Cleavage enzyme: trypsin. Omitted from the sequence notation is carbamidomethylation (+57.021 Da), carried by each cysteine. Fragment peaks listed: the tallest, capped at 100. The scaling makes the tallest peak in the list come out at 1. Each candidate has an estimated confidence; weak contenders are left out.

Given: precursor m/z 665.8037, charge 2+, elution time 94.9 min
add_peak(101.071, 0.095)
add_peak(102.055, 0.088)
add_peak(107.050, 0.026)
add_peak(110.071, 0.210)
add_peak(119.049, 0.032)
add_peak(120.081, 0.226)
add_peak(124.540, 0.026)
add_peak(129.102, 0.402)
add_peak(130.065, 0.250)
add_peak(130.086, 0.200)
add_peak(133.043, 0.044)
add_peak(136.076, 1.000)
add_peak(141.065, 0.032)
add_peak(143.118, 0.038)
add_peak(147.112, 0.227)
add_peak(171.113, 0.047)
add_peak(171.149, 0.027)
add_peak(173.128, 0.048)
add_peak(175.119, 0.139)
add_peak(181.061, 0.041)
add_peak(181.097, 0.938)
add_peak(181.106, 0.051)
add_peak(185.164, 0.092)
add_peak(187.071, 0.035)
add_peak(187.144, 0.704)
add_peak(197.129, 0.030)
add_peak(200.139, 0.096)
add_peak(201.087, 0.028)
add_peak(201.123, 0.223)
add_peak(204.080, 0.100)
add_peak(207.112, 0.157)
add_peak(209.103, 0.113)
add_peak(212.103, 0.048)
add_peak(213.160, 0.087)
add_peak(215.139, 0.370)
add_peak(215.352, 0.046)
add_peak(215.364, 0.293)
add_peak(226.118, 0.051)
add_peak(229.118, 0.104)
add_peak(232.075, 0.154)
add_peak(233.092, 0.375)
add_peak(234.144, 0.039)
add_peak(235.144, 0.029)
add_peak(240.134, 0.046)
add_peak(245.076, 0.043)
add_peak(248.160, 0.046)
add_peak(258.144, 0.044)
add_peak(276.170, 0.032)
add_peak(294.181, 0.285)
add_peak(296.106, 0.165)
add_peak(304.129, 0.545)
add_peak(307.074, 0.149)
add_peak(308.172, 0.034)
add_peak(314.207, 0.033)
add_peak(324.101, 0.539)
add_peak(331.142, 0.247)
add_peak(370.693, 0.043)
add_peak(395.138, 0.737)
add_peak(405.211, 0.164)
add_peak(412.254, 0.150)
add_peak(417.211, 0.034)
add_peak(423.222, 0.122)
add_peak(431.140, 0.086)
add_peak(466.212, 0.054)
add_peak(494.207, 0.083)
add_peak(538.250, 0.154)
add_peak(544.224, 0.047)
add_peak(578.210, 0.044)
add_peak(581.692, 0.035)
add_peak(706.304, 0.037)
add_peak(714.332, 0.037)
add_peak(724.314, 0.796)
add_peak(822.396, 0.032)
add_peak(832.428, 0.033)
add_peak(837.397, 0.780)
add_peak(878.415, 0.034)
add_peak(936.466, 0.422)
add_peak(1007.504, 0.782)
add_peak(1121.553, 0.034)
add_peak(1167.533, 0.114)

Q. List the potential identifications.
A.
#1 YCAVIGEDEFK (near certain)

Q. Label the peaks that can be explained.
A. 102.055: Imm-E | 120.081: Imm-F | 129.102: y1-H2O | 130.086: y1-NH3 | 133.043: Imm-C(cam) | 136.076: Imm-Y | 143.118: internal AV-CO | 147.112: y1 | 171.113: internal AV | 185.164: internal VI-CO | 187.071: internal GE | 204.080: internal CA-CO | 213.160: internal VI | 232.075: internal CA | 245.076: internal ED | 276.170: y2-H2O | 294.181: y2 | 296.106: a2 | 324.101: b2 | 331.142: internal CAV | 395.138: b3 | 405.211: y3-H2O | 423.222: y3 | 431.140: internal GEDE | 466.212: a4 | 494.207: b4 | 538.250: y4 | 706.304: y6-H2O | 724.314: y6 | 837.397: y7 | 936.466: y8 | 1007.504: y9 | 1167.533: y10

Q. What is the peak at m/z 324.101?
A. m/z 324.101 is due to b2, that is, the first 2 residues (YC), charge 1+.